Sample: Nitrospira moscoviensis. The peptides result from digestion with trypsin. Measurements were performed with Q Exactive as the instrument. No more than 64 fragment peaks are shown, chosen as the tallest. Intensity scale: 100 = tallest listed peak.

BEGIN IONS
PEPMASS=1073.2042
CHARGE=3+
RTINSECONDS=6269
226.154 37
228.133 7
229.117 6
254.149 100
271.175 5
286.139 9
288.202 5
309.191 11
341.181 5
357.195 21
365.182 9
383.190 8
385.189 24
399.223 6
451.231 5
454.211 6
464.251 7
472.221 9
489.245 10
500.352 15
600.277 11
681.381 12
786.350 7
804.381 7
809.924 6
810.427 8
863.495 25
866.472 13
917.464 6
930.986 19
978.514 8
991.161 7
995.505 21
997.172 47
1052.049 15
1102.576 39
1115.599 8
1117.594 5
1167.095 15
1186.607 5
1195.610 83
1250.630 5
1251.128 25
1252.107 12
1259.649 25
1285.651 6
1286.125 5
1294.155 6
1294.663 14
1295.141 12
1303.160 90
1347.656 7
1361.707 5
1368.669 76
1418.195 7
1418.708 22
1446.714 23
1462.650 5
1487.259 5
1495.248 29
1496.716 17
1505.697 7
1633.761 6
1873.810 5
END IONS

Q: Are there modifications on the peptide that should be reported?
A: Nope.

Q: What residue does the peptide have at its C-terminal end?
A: It is arginine (R).

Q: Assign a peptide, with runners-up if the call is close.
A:
- EVPGVMSQGETLEELQENIRDAYELVLR (99%)

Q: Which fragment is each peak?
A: 228.133: internal NI; 229.117: b2; 254.149: internal VPG; 271.175: y2-NH3; 288.202: y2; 365.182: b4-H2O; 383.190: b4; 385.189: internal PGVM; 464.251: b5-H2O; 472.221: internal PGVMS; 500.352: y4; 600.277: internal PGVMSQ; 681.381: y11++; 809.924: y13++; 810.427: y13++ isotope; 863.495: y7; 866.472: y14++; 930.986: y15++; 978.514: y8; 995.505: y16++; 1052.049: y17++; 1102.576: y18++; 1117.594: y9-NH3; 1167.095: y19++; 1186.607: y20-H2O++; 1195.610: y20++; 1250.630: y21-H2O++; 1251.128: y21-NH3++; 1259.649: y21++; 1294.155: y22-H2O++; 1294.663: y22-H2O++ isotope; 1303.160: y22++; 1368.669: y23++; 1418.195: y24++; 1418.708: y24++ isotope; 1446.714: y25++; 1495.248: y26++

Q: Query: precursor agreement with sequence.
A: With a calculated m/z of 1073.2064, the error comes to -2.0 ppm.

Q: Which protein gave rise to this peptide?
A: HicB family protein (NITMOv2_2259, A0A0K2GCJ2), residues 25 to 52.

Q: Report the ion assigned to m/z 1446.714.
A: m/z: 1446.714 | Ion: y25++ | Description: the last 25 residues (GVMSQGETLEELQENIRDAYELVLR), charge 2+